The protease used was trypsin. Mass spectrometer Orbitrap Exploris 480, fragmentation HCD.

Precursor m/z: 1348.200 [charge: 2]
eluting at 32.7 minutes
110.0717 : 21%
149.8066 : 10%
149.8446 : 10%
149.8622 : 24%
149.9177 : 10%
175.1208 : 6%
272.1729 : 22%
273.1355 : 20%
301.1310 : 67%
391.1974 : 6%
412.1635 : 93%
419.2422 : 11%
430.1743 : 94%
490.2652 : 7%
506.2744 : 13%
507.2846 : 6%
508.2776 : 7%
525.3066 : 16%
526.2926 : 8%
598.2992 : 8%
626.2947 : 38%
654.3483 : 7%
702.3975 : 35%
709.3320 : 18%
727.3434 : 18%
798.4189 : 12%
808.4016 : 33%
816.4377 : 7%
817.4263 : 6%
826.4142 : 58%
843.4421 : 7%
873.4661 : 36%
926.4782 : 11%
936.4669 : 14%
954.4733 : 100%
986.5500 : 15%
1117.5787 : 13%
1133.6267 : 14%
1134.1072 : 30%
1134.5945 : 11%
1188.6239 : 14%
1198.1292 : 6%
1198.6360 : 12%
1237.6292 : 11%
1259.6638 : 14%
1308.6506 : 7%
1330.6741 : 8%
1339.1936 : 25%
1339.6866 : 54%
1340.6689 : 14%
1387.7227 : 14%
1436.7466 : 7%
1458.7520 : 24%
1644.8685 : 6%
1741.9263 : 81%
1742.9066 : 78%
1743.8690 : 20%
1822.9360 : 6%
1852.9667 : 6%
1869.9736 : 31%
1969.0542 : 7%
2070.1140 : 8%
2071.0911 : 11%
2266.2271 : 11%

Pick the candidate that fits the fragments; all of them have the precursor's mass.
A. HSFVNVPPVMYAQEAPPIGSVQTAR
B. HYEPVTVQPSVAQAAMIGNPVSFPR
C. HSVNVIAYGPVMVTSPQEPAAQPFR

B fits best.

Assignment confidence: very strong
Peak identities: 954.47 is b8, 430.17 is b3, 412.16 is b3-H2O, 1741.93 is y17, 301.13 is b2, 826.41 is b7, 1339.69 is prec-NH3^2+, 626.29 is b5, 873.47 is y8, 702.40 is y6, 808.40 is b7-H2O, 1869.97 is y18, 1339.19 is prec-H2O^2+, 1458.75 is y14, 272.17 is y2, 110.07 is imm H, 273.14 is a2, 727.34 is b6, 709.33 is b6-H2O, 525.31 is int PVTVQ, 986.55 is y9, 936.47 is b8-H2O, 1259.66 is y12, 1387.72 is y13, 1133.63 is y22^2+, 1188.62 is y11, 506.27 is y4, 1117.58 is y10, 1198.64 is y23^2+ isotope, 798.42 is y7-H2O, 2266.23 is y22, 1237.63 is b11, 926.48 is y18-H2O^2+, 419.24 is y3, 598.30 is a5, 2070.11 is y20, 1308.65 is b12, 1969.05 is y19, 816.44 is y7, 1436.75 is b13, 1644.87 is y16, 175.12 is y1, 1852.97 is y18-NH3, 1198.13 is y23^2+, 1822.94 is b17